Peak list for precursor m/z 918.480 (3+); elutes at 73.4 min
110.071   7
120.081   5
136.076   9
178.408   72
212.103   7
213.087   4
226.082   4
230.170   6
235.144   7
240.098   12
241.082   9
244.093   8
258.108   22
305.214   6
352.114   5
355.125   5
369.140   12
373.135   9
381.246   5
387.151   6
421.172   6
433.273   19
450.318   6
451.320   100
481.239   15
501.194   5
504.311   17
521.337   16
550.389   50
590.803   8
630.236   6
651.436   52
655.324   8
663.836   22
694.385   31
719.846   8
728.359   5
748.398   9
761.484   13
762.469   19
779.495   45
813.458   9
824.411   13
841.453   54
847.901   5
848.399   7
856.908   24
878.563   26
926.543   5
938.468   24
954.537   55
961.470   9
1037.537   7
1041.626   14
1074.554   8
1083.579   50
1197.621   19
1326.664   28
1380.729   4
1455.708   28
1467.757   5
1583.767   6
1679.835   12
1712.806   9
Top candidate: (tmtpro)-QAW(kyn)FIENEEQEYVQTVK(tmtpro) (strong)
Modifications: a TMTpro tag on the N-terminus, oxidation to kynurenine on W3 and a TMTpro tag on K17
Monoisotopic mass: 2752.4205 Da
Intensity explained: 69%
Source protein: Annexin A1 (ANXA1, P04083)
Residues: 10-26
Taxon: Homo sapiens
Order taken from the database: none
Fragment matches: 120.08 [immonium F], 136.08 [immonium Y], 226.08 [EN-H2O internal], 240.10 [EQ-H2O internal], 244.09 [EN internal], 258.11 [EQ internal], 305.21 [intact tag], 355.13 [ENE-H2O internal], 369.14 [EEQ-H2O internal], 373.14 [ENE internal], 381.25 [y(4)-H2O++], 387.15 [EEQ internal], 421.17 [QEY internal], 433.27 [b(1)+], 451.32 [y(1)+], 501.19 [NEEQ internal], 504.31 [b(2)+], 550.39 [y(2)+], 651.44 [y(3)+], 694.39 [b(3)+], 761.48 [y(4)-H2O+], 762.47 [y(4)-NH3+], 779.50 [y(4)+], 813.46 [a(4)+], 841.45 [b(4)+], 878.56 [y(5)+], 926.54 [a(5)+], 954.54 [b(5)+], 1041.63 [y(6)+], 1083.58 [b(6)+], 1197.62 [b(7)+], 1326.66 [b(8)+], 1455.71 [b(9)+], 1583.77 [b(10)+], 1712.81 [b(11)+]

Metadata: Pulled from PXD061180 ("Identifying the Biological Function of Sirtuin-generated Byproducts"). This one is from Homo sapiens. Sample conditions: strain: HCT116; material: cell lysate; extract: soluble fraction after 48-58 °C heat gradient; multiplexed treatments: water control, O-acetyl-ADP-ribose, ADP-ribose, nicotinamide, NAD, AMP (1 mM each). Enzyme: trypsin. Recorded with HCD fragmentation (instrument: Orbitrap Fusion Lumos).